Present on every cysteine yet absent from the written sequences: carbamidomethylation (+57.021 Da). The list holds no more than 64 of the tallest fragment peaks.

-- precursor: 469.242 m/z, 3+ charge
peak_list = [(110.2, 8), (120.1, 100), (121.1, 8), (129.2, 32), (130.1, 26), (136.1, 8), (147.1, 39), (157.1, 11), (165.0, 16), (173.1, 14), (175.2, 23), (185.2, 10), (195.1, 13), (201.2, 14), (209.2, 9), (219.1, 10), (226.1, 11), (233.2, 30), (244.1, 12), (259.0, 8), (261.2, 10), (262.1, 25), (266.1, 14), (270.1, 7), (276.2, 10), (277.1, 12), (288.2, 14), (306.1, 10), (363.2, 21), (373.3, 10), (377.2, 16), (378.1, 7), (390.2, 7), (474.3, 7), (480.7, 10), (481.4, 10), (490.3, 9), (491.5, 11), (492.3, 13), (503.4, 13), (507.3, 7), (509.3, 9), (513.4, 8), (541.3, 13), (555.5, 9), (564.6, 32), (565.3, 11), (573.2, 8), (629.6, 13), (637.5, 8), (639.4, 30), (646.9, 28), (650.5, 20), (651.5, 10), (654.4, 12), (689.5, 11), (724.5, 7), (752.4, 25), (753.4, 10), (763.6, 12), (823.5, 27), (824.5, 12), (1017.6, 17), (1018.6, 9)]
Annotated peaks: y1 +K at 147.1, y2 +D at 262.1, y3 +T at 363.2, y4 +E at 492.3, y5 +F at 639.4, y6 +I at 752.4, y7 +A at 823.5, y8 2+ +H at 480.7, y9 +G at 1017.6, y9 2+ at 509.3, y11 2+ +FQ at 646.9, b2 +IF at 261.2, b6 at 654.4, y1-H2O at 129.2, y4-H2O at 474.3, b5-H2O at 565.3, b9-H2O 2+ at 513.4, a2 at 233.2, immonium H at 110.2, immonium F at 120.1, y6 13C at 753.4, y7 13C at 824.5, y9 13C at 1018.6
Putative peptide: IFQGHAIFETDK
Match confidence: 0.99
Mods: none
Chemical formula: C65H96N16O19
Calculated monoisotopic mass: 1404.7038 Da
Share of listed intensity explained: 50%
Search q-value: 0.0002

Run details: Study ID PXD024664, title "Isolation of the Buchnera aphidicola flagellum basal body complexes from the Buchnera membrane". Sampled organism(s): Buchnera aphidicola str. APS (Acyrthosiphon pisum). Sample conditions: strain: APS (symbiont of Acyrthosiphon pisum); material: Buchnera cells isolated from pea aphids; host: Acyrthosiphon pisum line LSR1, 4th instar. Cleaved with trypsin. What were the spectra measured on? Orbitrap Fusion. Fragment masses are of low resolution, good to about 0.5 m/z.